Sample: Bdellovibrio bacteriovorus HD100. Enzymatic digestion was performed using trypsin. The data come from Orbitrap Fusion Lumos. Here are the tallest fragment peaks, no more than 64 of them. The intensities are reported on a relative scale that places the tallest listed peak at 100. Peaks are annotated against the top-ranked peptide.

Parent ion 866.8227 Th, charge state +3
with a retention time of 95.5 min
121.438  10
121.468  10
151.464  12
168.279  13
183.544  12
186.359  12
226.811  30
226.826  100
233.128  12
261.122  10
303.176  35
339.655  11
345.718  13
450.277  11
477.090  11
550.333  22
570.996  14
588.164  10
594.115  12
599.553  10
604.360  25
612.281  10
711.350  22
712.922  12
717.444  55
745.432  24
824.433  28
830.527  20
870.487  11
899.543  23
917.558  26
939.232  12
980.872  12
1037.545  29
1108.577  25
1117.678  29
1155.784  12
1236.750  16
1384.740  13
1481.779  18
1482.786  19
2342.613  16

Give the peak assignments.
303.176 [y2]; 612.281 [y5]; 711.350 [y6]; 824.433 [y7]; 1037.545 [y9]; 1108.577 [y10]; 1481.779 [y13]; 604.360 [b3]; 717.444 [b4]; 830.527 [b5]; 917.558 [b6]; 1117.678 [b8]; 899.543 [b6-H2O]; 233.128 [int(PY-CO)]; 261.122 [int(PY)]; 1482.786 [y13 M+1]

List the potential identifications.
[TMTpro]-LEGLLSLSPYIANVLVHGDQR
Est. probability: 99%
Other possibilities: none close

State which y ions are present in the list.
y2, y5, y6, y7, y9, y10 and y13.

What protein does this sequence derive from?
Long-chain fatty-acid-CoA ligase (Bd3149, Q6MIK6), residues 474 to 494.

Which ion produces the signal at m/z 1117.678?
The peak at m/z 1117.678 is the ion b8, which here means the first 8 residues (LEGLLSLS), charge 1+.